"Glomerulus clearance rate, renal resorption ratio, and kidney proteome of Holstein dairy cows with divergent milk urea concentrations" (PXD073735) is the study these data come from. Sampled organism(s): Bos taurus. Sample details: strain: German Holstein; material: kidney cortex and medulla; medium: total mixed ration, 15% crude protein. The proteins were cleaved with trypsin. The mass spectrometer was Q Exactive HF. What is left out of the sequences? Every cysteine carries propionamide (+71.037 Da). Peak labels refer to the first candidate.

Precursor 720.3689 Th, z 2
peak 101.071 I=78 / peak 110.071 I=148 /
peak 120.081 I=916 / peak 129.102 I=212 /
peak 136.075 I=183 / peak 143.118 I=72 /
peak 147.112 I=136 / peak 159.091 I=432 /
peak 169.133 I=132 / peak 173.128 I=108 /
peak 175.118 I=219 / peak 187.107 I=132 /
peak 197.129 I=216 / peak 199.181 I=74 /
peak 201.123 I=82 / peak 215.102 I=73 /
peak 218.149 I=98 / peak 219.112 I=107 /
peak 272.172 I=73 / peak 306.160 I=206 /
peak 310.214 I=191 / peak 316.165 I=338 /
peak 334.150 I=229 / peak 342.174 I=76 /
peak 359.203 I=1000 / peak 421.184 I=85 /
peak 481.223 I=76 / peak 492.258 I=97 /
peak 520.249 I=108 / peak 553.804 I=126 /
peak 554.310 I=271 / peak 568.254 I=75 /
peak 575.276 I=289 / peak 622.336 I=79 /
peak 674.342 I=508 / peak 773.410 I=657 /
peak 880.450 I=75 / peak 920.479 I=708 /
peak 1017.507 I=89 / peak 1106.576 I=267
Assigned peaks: 175.118 (y1+ +R); 359.203 (y3+ +PS); 575.276 (y5+ +TD); 674.342 (y6+ +V); 773.410 (y7+ +V); 920.479 (y8+ +F); 187.107 (b2+ +VS); 520.249 (b4+ +FW); 342.174 (y3-NH3+); 316.165 (b3-H2O+); 492.258 (a4+); 173.128 (VT-CO internal); 201.123 (VT internal); 421.184 (SFW internal); 481.223 (FWF internal); 568.254 (SFWF internal); 120.081 (immonium F); 159.091 (immonium W)
Plausible peptides:
1) VSFWFVVTDPSR (confidence 99%)
Modifications: none
Precursor mass error: -0.9 ppm
Share of listed intensity explained: 65%
From protein: Collectrin (CLTRN, Q0VCT4)
Species: Bos taurus
Measured neutral mass: 1438.723 Da
Residues the ladder does not order: V1-S2, F3-W4, T8-D9, P10-S11